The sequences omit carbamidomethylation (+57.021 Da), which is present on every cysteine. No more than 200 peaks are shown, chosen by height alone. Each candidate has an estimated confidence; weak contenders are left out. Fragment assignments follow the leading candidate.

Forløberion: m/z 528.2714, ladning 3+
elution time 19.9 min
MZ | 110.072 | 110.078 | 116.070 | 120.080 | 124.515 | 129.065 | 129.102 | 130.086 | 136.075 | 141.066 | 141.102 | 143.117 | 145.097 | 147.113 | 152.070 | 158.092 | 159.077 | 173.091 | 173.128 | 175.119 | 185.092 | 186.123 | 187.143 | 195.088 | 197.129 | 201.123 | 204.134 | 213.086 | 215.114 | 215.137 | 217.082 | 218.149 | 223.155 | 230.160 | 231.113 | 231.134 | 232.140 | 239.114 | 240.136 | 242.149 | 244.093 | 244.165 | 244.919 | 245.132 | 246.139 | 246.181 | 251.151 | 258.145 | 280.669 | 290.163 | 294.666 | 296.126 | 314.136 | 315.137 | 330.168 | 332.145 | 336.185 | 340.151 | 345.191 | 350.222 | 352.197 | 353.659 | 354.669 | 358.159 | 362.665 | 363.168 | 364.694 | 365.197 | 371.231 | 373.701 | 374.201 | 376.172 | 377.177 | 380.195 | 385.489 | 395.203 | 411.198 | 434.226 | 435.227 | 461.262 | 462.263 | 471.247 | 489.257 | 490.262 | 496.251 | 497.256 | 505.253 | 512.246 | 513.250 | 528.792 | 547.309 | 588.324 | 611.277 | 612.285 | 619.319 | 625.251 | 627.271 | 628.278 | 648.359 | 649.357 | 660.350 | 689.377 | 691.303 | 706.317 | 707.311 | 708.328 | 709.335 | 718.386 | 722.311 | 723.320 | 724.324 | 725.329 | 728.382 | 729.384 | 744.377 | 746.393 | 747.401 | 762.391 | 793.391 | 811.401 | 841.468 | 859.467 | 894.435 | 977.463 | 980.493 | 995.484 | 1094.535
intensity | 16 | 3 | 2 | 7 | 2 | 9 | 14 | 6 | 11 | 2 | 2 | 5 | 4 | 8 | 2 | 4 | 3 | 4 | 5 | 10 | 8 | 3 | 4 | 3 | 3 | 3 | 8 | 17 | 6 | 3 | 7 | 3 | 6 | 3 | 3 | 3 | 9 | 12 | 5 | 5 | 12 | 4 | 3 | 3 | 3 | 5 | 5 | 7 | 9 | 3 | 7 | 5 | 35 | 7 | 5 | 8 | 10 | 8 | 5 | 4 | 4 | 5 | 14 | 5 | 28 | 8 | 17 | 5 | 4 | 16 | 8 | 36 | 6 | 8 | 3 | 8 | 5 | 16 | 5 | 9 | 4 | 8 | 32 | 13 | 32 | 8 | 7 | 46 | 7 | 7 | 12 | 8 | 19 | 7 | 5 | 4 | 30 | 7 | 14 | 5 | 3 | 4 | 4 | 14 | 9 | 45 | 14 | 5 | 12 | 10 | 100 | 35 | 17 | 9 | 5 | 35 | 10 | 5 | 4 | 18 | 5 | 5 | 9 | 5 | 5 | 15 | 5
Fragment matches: 175.12 -> y1, 232.14 -> y2, 395.20 -> y3, 496.25 -> y4, 611.28 -> y5, 724.32 -> y6, 362.67 -> y6++, 894.44 -> y8, 995.48 -> y9, 239.11 -> b2, 376.17 -> b3, 489.26 -> b4, 245.13 -> b4++, 588.32 -> b5, 294.67 -> b5++, 689.38 -> b6, 345.19 -> b6++, 746.39 -> b7, 373.70 -> b7++, 158.09 -> y1-NH3, 215.11 -> y2-NH3, 706.32 -> y6-H2O, 353.66 -> y6-H2O++, 977.46 -> y9-H2O, 358.16 -> b3-H2O, 471.25 -> b4-H2O, 336.19 -> b6-H2O++, 728.38 -> b7-H2O, 364.69 -> b7-H2O++, 841.47 -> b8-H2O, 461.26 -> a4, 141.07 -> internal TG-H2O, 159.08 -> internal TG, 173.13 -> internal VT-CO, 201.12 -> internal VT, 217.08 -> internal DT, 223.16 -> internal HI-CO, 240.14 -> internal VTG-H2O, 251.15 -> internal HI, 258.15 -> internal VTG, 352.20 -> internal THI, 371.23 -> internal IVTG, 110.07 -> imm. H, 136.08 -> imm. Y, 363.17 -> y6++ 13C, 365.20 -> b7-H2O++ 13C, 374.20 -> b7++ 13C, 377.18 -> b3 13C, 462.26 -> a4 13C, 490.26 -> b4 13C, 497.26 -> y4 13C, 612.29 -> y5 13C, 725.33 -> y6 13C, 729.38 -> b7-H2O 13C, 747.40 -> b7 13C
Interpretation: HTHIVTGLP[+15.9949]DTYGR - moderate
Precursor neutral mass: 1581.792 Da

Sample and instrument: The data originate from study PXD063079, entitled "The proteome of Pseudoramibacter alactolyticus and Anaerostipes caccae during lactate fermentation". Species in the dataset: Anaerostipes caccae and Pseudoramibacter alactolyticus. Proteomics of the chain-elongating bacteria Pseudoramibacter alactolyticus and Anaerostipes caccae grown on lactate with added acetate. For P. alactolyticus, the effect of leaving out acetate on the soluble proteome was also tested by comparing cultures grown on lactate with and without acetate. Mid-exponential cell pellets lysed by bead beating in deoxycholate/B-PER, TCA precipitation, reduction/alkylation, trypsin digestion, C18 tip cleanup; label-free nanoLC-MS/MS on Q Exactive, C18, positive mode, Top10 DDA. Sample details: material: cells; time: mid-exponential phase. Digested with trypsin. Spectra were acquired by HCD fragmentation; the instrument was Q Exactive.